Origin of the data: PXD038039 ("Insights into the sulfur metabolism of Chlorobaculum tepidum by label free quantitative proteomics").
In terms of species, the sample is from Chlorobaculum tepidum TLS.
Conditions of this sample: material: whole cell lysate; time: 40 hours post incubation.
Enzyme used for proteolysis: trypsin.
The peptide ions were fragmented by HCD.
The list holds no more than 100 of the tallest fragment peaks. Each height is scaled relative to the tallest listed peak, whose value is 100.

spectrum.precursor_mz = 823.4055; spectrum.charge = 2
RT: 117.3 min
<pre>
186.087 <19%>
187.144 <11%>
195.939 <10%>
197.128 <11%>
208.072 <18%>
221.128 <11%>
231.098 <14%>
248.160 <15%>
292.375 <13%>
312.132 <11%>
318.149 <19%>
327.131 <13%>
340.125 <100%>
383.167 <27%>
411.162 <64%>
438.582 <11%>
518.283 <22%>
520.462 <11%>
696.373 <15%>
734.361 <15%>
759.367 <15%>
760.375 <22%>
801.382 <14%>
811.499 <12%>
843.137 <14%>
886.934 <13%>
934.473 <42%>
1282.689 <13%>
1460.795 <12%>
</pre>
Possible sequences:
* (pyro)-QNNASTISITDELEK (0.90)
PTMs: cyclisation to pyroglutamate on the N-terminus | Molecular formula: C68H112N18O29 | Calculated monoisotopic mass: 1644.7843 Da | Precursor error: +7.4 ppm | Matched intensity: 57% | Species: Chlorobaculum tepidum | Measured neutral mass: 1644.796 Da | Stretches of unproven order: Q1-N3, S5-I7, S8-I9, T10-D11, E12-K15
Annotated peaks:
186.087  int(NA)
208.072  b2-H2O
312.132  a3
340.125  b3
383.167  a4
411.162  b4
518.283  y4
734.361  y6
759.367  y14-NH3++
934.473  y8